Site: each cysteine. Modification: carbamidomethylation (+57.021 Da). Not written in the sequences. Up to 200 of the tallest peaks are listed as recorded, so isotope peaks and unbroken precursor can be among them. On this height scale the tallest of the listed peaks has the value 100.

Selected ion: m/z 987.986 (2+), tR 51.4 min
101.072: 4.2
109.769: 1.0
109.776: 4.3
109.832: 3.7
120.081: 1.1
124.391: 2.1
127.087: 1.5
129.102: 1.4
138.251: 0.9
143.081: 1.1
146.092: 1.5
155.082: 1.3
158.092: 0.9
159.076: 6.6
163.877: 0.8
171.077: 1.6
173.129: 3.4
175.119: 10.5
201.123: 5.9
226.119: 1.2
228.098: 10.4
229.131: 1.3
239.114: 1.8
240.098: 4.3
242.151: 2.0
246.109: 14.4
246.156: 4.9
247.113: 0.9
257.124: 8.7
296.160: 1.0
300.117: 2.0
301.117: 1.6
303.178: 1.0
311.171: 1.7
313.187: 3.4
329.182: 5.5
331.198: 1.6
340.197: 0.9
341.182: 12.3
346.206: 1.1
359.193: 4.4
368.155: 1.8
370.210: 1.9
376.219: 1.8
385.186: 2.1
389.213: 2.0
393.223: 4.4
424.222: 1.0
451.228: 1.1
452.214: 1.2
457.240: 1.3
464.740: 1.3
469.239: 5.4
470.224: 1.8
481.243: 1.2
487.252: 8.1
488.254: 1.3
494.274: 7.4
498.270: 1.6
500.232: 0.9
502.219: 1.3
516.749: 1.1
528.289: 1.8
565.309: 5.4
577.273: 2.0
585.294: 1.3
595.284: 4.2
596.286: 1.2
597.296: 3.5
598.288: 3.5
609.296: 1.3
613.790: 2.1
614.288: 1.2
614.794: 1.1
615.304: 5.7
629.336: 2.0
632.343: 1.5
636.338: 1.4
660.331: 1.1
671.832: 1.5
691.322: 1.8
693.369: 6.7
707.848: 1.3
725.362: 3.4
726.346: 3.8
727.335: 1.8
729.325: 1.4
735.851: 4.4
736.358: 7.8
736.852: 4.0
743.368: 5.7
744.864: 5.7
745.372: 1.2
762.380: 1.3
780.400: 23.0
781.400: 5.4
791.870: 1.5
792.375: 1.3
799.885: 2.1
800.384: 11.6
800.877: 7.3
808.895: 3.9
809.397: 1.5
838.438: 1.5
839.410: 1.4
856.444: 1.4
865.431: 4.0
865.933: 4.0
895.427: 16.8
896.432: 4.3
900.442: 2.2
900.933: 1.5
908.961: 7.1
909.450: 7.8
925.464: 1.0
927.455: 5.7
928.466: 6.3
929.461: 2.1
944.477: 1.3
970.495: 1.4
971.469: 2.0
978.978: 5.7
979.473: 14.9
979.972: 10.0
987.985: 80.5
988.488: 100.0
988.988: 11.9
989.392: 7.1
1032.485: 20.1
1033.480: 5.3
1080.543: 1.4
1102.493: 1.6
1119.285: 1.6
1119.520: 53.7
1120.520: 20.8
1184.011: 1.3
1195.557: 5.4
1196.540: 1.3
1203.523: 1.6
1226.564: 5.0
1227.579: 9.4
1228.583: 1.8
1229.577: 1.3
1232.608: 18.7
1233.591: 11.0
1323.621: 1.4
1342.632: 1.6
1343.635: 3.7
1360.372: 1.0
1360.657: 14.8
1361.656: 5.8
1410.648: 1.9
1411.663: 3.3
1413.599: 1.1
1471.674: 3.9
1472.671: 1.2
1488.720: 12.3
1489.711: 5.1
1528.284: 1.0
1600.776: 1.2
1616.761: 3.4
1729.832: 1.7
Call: SASLQQQISHDSGAATFAR
Estimated confidence: high, 99%
Runners-up: none found
Mods: none
Share of listed intensity explained: 81%
Backbone bonds with an ion: 18 of 18
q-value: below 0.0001
Organism: Homo sapiens
Precursor neutral mass: 1973.957 Da
Fragment assignments: Imm-Q (101.072) | Imm-F (120.081) | int(AA) (143.081) | y1-NH3 (158.092) | b2 (159.076) | int(SL-CO) (173.129) | y1 (175.119) | int(SL) (201.123) | b3-H2O (228.098) | y2-NH3 (229.131) | int(LQ) (242.151) | b3 (246.109) | y2 (246.156) | b3 isotope (247.113) | int(QQ) (257.124) | int(SLQ-H2O) (311.171) | int(SLQ) (329.182) | a4 (331.198) | b4-H2O (341.182) | b4 (359.193) | int(LQQ) (370.210) | int(QQQ) (385.186) | y3 (393.223) | int(SLQQ) (457.240) | b5-H2O (469.239) | b5-NH3 (470.224) | b5 (487.252) | b5 isotope (488.254) | y4 (494.274) | int(LQQQ) (498.270) | y10^2+ (516.749) | y5 (565.309) | b6-H2O (597.296) | b11^2+ (598.288) | b6 (615.304) | y6 (636.338) | y13-H2O^2+ (671.832) | y7 (693.369) | b7-H2O (725.362) | b7-NH3 (726.346) | y14-H2O^2+ (735.851) | y14-NH3^2+ (736.358) | b7 (743.368) | y14^2+ (744.864) | y14^2+ isotope (745.372) | y8-H2O (762.380) | y8 (780.400) | y8 isotope (781.400) | b16^2+ (791.870) | b16^2+ isotope (792.375) | y15-H2O^2+ (799.885) | y15-NH3^2+ (800.384) | y15^2+ (808.895) | y15^2+ isotope (809.397) | b8-H2O (838.438) | b8 (856.444) | y16^2+ (865.431) | y16^2+ isotope (865.933) | y9 (895.427) | y9 isotope (896.432) | y17-NH3^2+ (900.442) | y17^2+ (908.961) | b9-H2O (925.464) | y18^2+ (944.477) | prec-H2O^2+ (978.978) | prec-NH3^2+ (979.473) | prec-NH3^2+ isotope (979.972) | prec^2+ (987.985) | prec^2+ isotope (988.488) | prec^2+ 2nd isotope (988.988) | y10 (1032.485) | y10 isotope (1033.480) | b10 (1080.543) | y11-NH3 (1102.493) | y11 (1119.520) | y11 isotope (1120.520) | b11 (1195.557) | y12 (1232.608) | y13-H2O (1342.632) | y13-NH3 (1343.635) | y13 (1360.657) | y13 isotope (1361.656) | b14 (1410.648) | y14-NH3 (1471.674) | y14-NH3 isotope (1472.671) | y14 (1488.720) | y14 isotope (1489.711) | y15 (1616.761) | b17 (1729.832)

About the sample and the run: Source organism: Homo sapiens. Sample details: material: tumor tissue; clinical group: adamantinomatous craniopharyngioma. Proteins were proteolysed with trypsin. Recorded with HCD fragmentation (instrument: Q Exactive Plus).